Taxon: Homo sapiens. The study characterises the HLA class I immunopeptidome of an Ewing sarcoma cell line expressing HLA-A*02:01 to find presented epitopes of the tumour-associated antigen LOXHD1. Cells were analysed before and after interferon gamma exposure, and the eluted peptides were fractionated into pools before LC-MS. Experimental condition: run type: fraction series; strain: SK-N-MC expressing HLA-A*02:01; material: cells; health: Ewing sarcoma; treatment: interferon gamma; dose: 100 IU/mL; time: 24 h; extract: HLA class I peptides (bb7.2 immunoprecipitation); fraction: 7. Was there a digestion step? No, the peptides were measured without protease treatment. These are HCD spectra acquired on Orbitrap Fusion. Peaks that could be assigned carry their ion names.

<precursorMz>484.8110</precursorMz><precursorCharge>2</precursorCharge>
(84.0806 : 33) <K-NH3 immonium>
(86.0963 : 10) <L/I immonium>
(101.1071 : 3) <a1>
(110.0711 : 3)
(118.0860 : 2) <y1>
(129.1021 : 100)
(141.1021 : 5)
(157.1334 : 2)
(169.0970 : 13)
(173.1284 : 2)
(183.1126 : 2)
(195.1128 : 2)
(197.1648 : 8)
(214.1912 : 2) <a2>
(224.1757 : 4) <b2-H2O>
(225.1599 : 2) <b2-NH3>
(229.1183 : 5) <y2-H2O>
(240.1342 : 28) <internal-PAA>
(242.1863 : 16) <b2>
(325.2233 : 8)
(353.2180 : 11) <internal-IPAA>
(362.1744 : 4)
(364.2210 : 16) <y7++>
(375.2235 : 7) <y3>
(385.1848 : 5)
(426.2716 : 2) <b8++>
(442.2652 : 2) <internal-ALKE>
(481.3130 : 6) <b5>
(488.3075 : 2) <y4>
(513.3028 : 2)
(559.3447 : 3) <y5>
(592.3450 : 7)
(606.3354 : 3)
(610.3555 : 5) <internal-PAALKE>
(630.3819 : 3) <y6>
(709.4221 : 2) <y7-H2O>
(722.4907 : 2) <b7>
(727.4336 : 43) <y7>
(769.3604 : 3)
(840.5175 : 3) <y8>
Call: KIPAALKEV, probability 99%
Chemical formula: C45H81N11O12
Calculated mass: 967.6066 Da
Precursor mass error: +0.9 ppm
Backbone bonds with an ion: 8 of 8
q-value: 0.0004
From protein: FYVE, RhoGEF and PH domain-containing protein 6 (FGD6, Q6ZV73)
Position in protein: 1319-1327
Neutral mass: 967.607 Da
Order not shown by the fragments: none